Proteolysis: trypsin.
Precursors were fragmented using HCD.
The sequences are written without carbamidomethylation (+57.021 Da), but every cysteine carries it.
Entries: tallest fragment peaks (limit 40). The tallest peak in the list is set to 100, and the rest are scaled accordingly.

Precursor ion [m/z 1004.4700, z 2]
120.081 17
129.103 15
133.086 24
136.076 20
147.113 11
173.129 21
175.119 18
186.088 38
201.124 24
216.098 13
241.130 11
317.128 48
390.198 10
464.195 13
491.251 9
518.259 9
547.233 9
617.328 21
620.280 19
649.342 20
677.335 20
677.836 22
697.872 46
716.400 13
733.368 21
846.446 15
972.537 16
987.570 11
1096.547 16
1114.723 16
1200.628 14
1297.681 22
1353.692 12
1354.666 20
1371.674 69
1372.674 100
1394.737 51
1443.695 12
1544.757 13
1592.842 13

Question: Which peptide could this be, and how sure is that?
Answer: (carb)-AAMFTAGSNFNHVVQNEK [firm]

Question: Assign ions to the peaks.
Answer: 147.11 = y(1); 390.20 = y(3); 518.26 = y(4); 617.33 = y(5); 716.40 = y(6); 1372.67 = y(12); 1443.70 = y(13); 1544.76 = y(14); 186.09 = b(2); 317.13 = b(3); 464.20 = b(4); 129.10 = y(1)-H2O; 1096.55 = y(9)-H2O; 1354.67 = y(12)-H2O; 677.84 = y(12)-H2O++; 547.23 = b(5)-H2O; 216.10 = int AGS; 120.08 = Imm-F
Looks chimeric with: SLSQPTPPPMPILSQSEAK (2+, m/z 1004.52): 201.12 = b(2); 972.54 = y(9); 1200.63 = y(11); 1297.68 = y(12); 1394.74 = y(13); 1592.84 = y(15)